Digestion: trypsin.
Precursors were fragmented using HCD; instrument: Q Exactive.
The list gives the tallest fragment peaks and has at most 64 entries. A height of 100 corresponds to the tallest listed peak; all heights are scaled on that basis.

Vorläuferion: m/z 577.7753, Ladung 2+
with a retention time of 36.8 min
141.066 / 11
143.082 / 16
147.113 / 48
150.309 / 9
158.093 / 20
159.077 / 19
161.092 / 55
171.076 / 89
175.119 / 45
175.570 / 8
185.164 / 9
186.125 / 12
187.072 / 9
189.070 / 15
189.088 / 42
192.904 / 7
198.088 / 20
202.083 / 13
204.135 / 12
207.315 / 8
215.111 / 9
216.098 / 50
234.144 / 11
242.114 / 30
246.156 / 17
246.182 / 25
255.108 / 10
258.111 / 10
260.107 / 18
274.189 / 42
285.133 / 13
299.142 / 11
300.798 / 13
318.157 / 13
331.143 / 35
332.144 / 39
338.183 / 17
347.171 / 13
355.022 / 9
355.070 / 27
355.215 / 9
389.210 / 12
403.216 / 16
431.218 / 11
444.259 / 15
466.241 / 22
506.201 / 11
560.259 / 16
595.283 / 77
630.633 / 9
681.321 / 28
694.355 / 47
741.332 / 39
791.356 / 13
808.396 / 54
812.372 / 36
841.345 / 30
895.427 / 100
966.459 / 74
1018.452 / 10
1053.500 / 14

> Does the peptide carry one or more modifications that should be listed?
No, none.

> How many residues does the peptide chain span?
It contains 10 residues.

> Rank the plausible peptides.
{"TSASNVEQYR": 0.99}

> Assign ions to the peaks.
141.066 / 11 internal-SA-H2O
143.082 / 16 n/a
147.113 / 48 n/a
150.309 / 9 n/a
158.093 / 20 y1-NH3
159.077 / 19 internal-SA
161.092 / 55 a2
171.076 / 89 b2-H2O
175.119 / 45 y1
175.570 / 8 n/a
185.164 / 9 n/a
186.125 / 12 n/a
187.072 / 9 n/a
189.070 / 15 n/a
189.088 / 42 b2
192.904 / 7 n/a
198.088 / 20 n/a
202.083 / 13 internal-SN
204.135 / 12 n/a
207.315 / 8 n/a
215.111 / 9 n/a
216.098 / 50 n/a
234.144 / 11 n/a
242.114 / 30 b3-H2O
246.156 / 17 n/a
246.182 / 25 n/a
255.108 / 10 n/a
258.111 / 10 internal-EQ
260.107 / 18 n/a
274.189 / 42 n/a
285.133 / 13 n/a
299.142 / 11 n/a
300.798 / 13 n/a
318.157 / 13 n/a
331.143 / 35 n/a
332.144 / 39 n/a
338.183 / 17 y2
347.171 / 13 n/a
355.022 / 9 n/a
355.070 / 27 n/a
355.215 / 9 n/a
389.210 / 12 n/a
403.216 / 16 n/a
431.218 / 11 n/a
444.259 / 15 n/a
466.241 / 22 y3
506.201 / 11 n/a
560.259 / 16 n/a
595.283 / 77 y4
630.633 / 9 n/a
681.321 / 28 n/a
694.355 / 47 y5
741.332 / 39 n/a
791.356 / 13 n/a
808.396 / 54 y6
812.372 / 36 n/a
841.345 / 30 n/a
895.427 / 100 y7
966.459 / 74 y8
1018.452 / 10 n/a
1053.500 / 14 y9

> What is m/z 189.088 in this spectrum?
Peak m/z 189.088 -> b2: the first 2 residues (TS), charge 1+.